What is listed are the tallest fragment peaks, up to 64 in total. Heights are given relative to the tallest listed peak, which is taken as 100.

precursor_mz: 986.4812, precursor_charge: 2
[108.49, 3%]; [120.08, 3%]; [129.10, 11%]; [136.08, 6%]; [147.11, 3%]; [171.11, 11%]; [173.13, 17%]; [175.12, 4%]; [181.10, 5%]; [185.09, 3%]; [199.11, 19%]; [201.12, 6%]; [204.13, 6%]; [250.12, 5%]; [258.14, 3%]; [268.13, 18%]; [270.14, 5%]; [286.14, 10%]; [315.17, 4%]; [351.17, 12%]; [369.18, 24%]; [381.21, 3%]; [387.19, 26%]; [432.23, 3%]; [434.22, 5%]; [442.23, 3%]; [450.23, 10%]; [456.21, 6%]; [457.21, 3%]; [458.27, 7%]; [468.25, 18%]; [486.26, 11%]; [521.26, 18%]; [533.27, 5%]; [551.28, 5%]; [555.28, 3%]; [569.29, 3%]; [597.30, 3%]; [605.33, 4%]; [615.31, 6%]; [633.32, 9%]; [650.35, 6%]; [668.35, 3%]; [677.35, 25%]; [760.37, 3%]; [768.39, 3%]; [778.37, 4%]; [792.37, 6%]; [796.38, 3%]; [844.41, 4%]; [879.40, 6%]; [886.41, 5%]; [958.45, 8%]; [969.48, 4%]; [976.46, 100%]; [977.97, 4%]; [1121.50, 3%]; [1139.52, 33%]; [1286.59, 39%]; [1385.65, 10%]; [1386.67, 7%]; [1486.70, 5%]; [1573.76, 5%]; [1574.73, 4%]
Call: SIPTSTVFYPSDGVSTE(cam)K (prob. 0.70)
Annotated peaks: 120.08 = immonium F, 129.10 = y1-H2O, 136.08 = immonium Y, 147.11 = y1, 171.11 = internal PT-CO, 173.13 = a2, 181.10 = internal PT-H2O, 185.09 = internal PS, 199.11 = internal PT, 201.12 = b2, 268.13 = internal PTS-H2O, 286.14 = internal PTS, 315.17 = y2-H2O, 381.21 = b4-H2O, 387.19 = internal PTST, 434.22 = y3, 456.21 = internal PSDGV, 468.25 = b5-H2O, 486.26 = b5, 521.26 = y4, 569.29 = b6-H2O, 633.32 = internal PTSTVF, 668.35 = b7-H2O, 677.35 = y6, 778.37 = y14-H2O²⁺, 792.37 = y7, 879.40 = y8, 886.41 = y16²⁺, 958.45 = y9-H2O, 976.46 = y9, 977.97 = precursor-NH3²⁺, 1121.50 = y10-H2O, 1139.52 = y10, 1286.59 = y11, 1385.65 = y12, 1486.70 = y13

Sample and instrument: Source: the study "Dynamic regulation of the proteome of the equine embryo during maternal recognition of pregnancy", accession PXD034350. Material from Equus caballus was analysed. Recorded for this sample: material: embryo (conceptus). Proteins were digested with trypsin. Fragment spectra were generated by HCD and measured on Q Exactive HF.